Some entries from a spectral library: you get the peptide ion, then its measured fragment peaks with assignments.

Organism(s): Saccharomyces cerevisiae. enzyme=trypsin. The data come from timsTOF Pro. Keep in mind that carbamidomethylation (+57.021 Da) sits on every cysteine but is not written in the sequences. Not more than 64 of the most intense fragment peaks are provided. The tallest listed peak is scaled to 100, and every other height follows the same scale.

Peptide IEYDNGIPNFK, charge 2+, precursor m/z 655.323
[
215.138 | 5 <a2>;
243.133 | 7 <b2>;
279.091 | 3;
294.184 | 5 <y2>;
300.156 | 4;
312.159 | 3;
356.176 | 3;
359.164 | 4;
373.173 | 4;
374.172 | 9;
388.150 | 3;
395.628 | 3;
406.208 | 3;
487.229 | 3;
488.263 | 3;
505.275 | 100 <y4>;
514.282 | 2;
525.746 | 5 <y9-NH3(2+)>;
526.254 | 3;
534.258 | 11 <y9(2+)>;
535.245 | 5;
546.221 | 4;
561.192 | 3;
565.294 | 4;
591.326 | 3;
594.289 | 3;
596.285 | 4;
597.238 | 3;
597.278 | 3;
599.281 | 3;
605.789 | 20;
618.369 | 8 <y5>;
624.813 | 3;
629.251 | 9;
635.261 | 3 <b5>;
638.349 | 3;
643.311 | 3;
646.826 | 4;
657.247 | 4;
658.340 | 7;
673.332 | 4;
675.259 | 4 <b6-NH3>;
675.382 | 9 <y6>;
707.817 | 2;
716.450 | 3;
759.358 | 4;
788.334 | 4 <b7-NH3>;
789.425 | 15 <y7>;
811.409 | 8;
837.392 | 3;
838.413 | 9;
871.435 | 4;
882.443 | 3;
904.449 | 18 <y8>;
905.472 | 3;
915.420 | 3;
988.483 | 3;
994.560 | 4;
1051.493 | 3;
1067.515 | 19 <y9>;
1068.474 | 5;
1113.527 | 3;
1196.553 | 2 <y10>;
1309.640 | 73 <p>
]
Posterior probability: 0.99

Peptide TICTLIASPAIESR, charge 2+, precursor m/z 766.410
[
201.121 | 4;
262.082 | 5;
262.088 | 5;
267.132 | 3;
283.161 | 8;
311.135 | 9;
347.175 | 4 <a3>;
357.158 | 6 <b3-H2O>;
369.176 | 4;
375.166 | 15 <b3>;
387.186 | 7;
453.209 | 3;
458.209 | 10 <b4-H2O>;
460.253 | 5;
476.214 | 17 <b4>;
486.250 | 11;
488.254 | 5 <internal ICTL>;
518.314 | 12;
532.308 | 6;
553.279 | 8;
561.304 | 6 <a5>;
567.846 | 20;
571.285 | 39 <b5-H2O>;
589.299 | 26 <b5>;
599.342 | 5;
600.850 | 4;
601.341 | 9;
614.296 | 10;
623.358 | 4;
632.368 | 10;
659.344 | 27 <y12(2+)>;
664.823 | 8;
666.357 | 4;
672.359 | 26 <y6>;
674.402 | 3;
679.372 | 12;
684.374 | 13 <b6-H2O>;
699.836 | 4;
702.349 | 3;
702.384 | 20 <b6>;
705.903 | 8;
706.400 | 8;
727.341 | 4;
750.414 | 5;
755.405 | 4 <b7-H2O>;
758.362 | 6;
759.395 | 40 <y7>;
806.514 | 5;
830.434 | 74 <y8>;
830.475 | 4;
837.453 | 5;
856.365 | 3;
943.471 | 3;
943.518 | 26 <y9>;
943.557 | 9;
947.480 | 4;
1056.610 | 4 <y10>;
1162.682 | 42;
1299.651 | 6 <y12-H2O>;
1428.806 | 100;
1497.717 | 9;
1514.735 | 4;
1531.819 | 20 <p>;
1534.724 | 10
]
Posterior probability: 0.99

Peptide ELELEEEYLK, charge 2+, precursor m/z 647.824
[
214.072 | 5;
215.137 | 13 <a2>;
229.135 | 5;
243.133 | 16 <b2>;
260.184 | 4;
284.161 | 4;
285.170 | 5;
302.227 | 4;
312.155 | 10;
326.176 | 3;
354.165 | 33 <b3-H2O>;
363.188 | 5;
369.169 | 4;
372.176 | 20 <b3>;
384.211 | 4;
388.132 | 11 <internal EEE>;
413.188 | 5;
423.269 | 4;
424.262 | 6;
467.253 | 4 <b4-H2O>;
468.242 | 4;
485.261 | 8 <b4>;
489.234 | 3;
501.221 | 7 <internal ELEE>;
506.193 | 6;
509.257 | 5;
517.775 | 4;
523.210 | 5;
523.297 | 4;
526.759 | 5 <y8(2+)>;
551.196 | 7 <internal EEEY>;
552.302 | 23 <y4>;
570.331 | 5;
583.298 | 6 <y9(2+)>;
604.334 | 4;
625.272 | 4;
625.290 | 5;
628.290 | 3;
636.278 | 5;
664.334 | 21;
665.264 | 5;
676.370 | 14;
681.341 | 51 <y5>;
682.719 | 4;
754.335 | 5;
792.364 | 7 <y6-H2O>;
793.329 | 4;
793.373 | 10 <y6-NH3>;
810.385 | 100 <y6>;
823.410 | 4;
824.444 | 7;
835.434 | 4;
837.447 | 4;
867.405 | 5;
867.800 | 4;
880.447 | 4;
888.403 | 5;
905.455 | 8 <y7-H2O>;
923.469 | 89 <y7>;
936.458 | 3;
1018.581 | 4;
1034.507 | 6 <y8-H2O>;
1052.517 | 50 <y8>;
1276.617 | 14
]
Posterior probability: 0.99

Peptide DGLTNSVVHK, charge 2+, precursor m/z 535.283
[
228.099 | 5;
258.144 | 7 <a3>;
284.165 | 3;
286.140 | 4 <b3>;
333.679 | 3 <y6-NH3(2+)>;
341.178 | 4;
354.146 | 3;
381.209 | 4;
383.239 | 4 <y3>;
387.185 | 5 <b4>;
390.669 | 3;
399.198 | 3;
421.679 | 3;
423.178 | 3;
423.257 | 4;
431.752 | 4;
445.156 | 3;
449.261 | 3 <y8(2+)>;
455.220 | 4;
456.195 | 3;
468.766 | 3 <y9-H2O(2+)>;
482.309 | 8 <y4>;
486.718 | 4;
496.261 | 3;
501.231 | 5 <b5>;
503.721 | 3;
509.285 | 3;
511.738 | 5;
514.232 | 3;
517.275 | 5;
526.276 | 7 <p-H2O(2+)>;
526.289 | 4;
526.738 | 7;
526.776 | 12 <p-NH3(2+)>;
527.272 | 15;
553.224 | 4;
569.338 | 22 <y5>;
588.263 | 6 <b6>;
597.332 | 4;
604.299 | 4;
619.314 | 4;
624.338 | 4;
638.312 | 3;
639.170 | 3;
656.327 | 3;
659.332 | 3 <a7>;
665.358 | 3;
670.321 | 5;
674.362 | 3;
676.353 | 7;
683.381 | 36 <y6>;
687.327 | 3 <b7>;
723.416 | 5;
752.380 | 6;
766.403 | 18;
767.396 | 16 <y7-NH3>;
770.401 | 11;
784.428 | 77 <y7>;
793.353 | 7;
839.414 | 8;
922.451 | 6;
954.533 | 16 <y9>;
1034.531 | 12;
1069.559 | 100 <p>
]
Posterior probability: 0.99

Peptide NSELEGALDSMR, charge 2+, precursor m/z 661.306
[
202.083 | 12 <b2>;
215.140 | 13;
248.072 | 8;
261.088 | 6;
267.151 | 10;
295.144 | 14;
331.122 | 19 <b3>;
354.164 | 7;
360.155 | 6;
369.151 | 6;
373.208 | 8;
379.114 | 14;
381.107 | 7;
415.144 | 13;
416.197 | 9;
417.137 | 7;
427.187 | 7 <b4-NH3>;
440.207 | 6;
444.206 | 26 <b4>;
448.262 | 8;
476.500 | 8;
479.880 | 6;
508.145 | 9;
508.158 | 14;
508.216 | 12 <y4>;
526.254 | 6;
539.205 | 10;
546.637 | 10;
557.229 | 8;
561.247 | 6;
573.251 | 17 <b5>;
574.149 | 6;
586.353 | 28;
590.268 | 6;
592.800 | 8;
594.670 | 7;
600.284 | 11;
606.798 | 8;
621.303 | 21 <y5>;
637.312 | 9;
643.802 | 7;
652.295 | 6 <p-H2O(2+)>;
652.752 | 12;
653.300 | 14;
653.823 | 8;
657.319 | 9;
663.360 | 7;
692.333 | 23 <y6>;
701.315 | 13 <b7>;
701.379 | 33;
749.358 | 94 <y7>;
814.459 | 22;
820.308 | 6;
843.404 | 7;
862.390 | 12;
878.397 | 100 <y8>;
944.515 | 23;
972.403 | 10;
991.486 | 44 <y9>;
1074.548 | 21;
1120.523 | 15 <y10>;
1285.547 | 16;
1321.593 | 47 <p>;
1321.672 | 39
]
Posterior probability: 0.99